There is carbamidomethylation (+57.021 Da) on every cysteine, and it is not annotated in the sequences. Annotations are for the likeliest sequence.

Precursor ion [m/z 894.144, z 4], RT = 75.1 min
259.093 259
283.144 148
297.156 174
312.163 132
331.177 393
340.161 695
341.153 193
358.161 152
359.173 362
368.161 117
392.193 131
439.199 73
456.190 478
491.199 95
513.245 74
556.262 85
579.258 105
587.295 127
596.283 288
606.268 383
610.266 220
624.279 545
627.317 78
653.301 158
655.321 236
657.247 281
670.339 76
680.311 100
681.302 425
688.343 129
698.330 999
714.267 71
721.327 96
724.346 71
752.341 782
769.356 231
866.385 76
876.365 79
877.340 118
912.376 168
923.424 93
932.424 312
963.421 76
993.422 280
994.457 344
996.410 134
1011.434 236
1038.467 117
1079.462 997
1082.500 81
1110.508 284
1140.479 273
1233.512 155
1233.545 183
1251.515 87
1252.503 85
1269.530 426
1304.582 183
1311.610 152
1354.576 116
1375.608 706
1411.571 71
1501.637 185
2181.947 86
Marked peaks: 491.199 y4, 1501.637 y15, 368.161 b3, 439.199 b4, 624.279 b7, 721.327 b8, 932.424 b11, 1079.462 b12, 1233.545 b14, 1304.582 b15, 1375.608 b16, 2181.947 y23-NH3, 606.268 b7-H2O, 1311.610 b16-CH4SO, 283.144 a2, 340.161 a3, 596.283 a7, 297.156 int(PGAA), 358.161 int(VEE), 359.173 int(PGGF), 456.190 int(PPGGM[+15.9949]), 513.245 int(PGGFPG), 556.262 int(PTVEE)
First choice: FYGAGGAPPGGM[+15.9949]PGAAPGGFPGGQPGADSNDGPTVEEVD, probability 90%
Mods: oxidation on M12 | Theoretical neutral mass: 3572.5427 Da | Explained intensity: 44% | Bonds covered: 11 of 38 | Organism: Sordaria macrospora | Neutral mass: 3572.547 Da | Order not fixed by the main ion series: F1-G3, G5-A7, P9-G11, P13-G14, P17-Q24, P25-V35, E36-D39

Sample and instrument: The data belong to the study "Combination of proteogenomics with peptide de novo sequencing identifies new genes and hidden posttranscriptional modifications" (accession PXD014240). Sample organism: Sordaria macrospora. Sample details: strain: R19027 (wild type); genotype: wild type; genome: PRJNA391581; material: mycelium; time: 7 days; medium: BMM liquid medium; method: trypsin digestion, pH 8. For digestion, trypsin was used.